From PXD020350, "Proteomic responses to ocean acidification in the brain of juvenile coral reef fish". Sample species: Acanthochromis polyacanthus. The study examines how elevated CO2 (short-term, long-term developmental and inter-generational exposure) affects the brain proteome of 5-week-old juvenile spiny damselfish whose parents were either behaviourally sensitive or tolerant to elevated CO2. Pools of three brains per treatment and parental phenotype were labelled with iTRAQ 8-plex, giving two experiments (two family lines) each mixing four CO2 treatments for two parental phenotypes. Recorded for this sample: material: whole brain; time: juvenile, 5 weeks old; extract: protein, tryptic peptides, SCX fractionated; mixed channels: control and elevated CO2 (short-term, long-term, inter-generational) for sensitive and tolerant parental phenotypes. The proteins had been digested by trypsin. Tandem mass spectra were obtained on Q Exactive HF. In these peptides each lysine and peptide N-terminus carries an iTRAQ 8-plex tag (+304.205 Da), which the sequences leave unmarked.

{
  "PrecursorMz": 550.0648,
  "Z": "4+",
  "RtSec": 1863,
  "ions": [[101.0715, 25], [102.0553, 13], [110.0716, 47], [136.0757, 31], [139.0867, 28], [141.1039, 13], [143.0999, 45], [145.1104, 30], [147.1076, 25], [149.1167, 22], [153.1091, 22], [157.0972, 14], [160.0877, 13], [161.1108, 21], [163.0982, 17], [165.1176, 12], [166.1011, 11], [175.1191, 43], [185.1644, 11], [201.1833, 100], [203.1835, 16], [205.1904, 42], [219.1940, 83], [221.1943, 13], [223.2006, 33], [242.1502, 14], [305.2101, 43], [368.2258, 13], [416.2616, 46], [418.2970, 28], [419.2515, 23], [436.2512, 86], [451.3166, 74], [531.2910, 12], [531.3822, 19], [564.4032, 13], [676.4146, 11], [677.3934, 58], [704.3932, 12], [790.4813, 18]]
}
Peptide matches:
- MLQLVEESKDAGIR, probability 90%
Modified residues: only the fixed ones
Molecular formula: C81[13C]14H165N25[15N]2O29S
Error: -4.4 ppm
Bond coverage: 6 of 13
Protein: Multifunctional fusion protein (A0A3Q1FBZ5)
Location: 32-45
Neutral mass: 2196.230 Da
Order not shown by the fragments: L2-Q3, V5-K9, A11-I13
Fragment ions: b1 at 436.2512, b3 at 677.3934, y4 at 416.2616, y1 at 175.1191, whole tag at 305.2101, Imm-Q at 101.0715, b4 at 790.4813, int AGI at 242.1502, Imm-E at 102.0553, y10²⁺ at 704.3932, y5 at 531.2910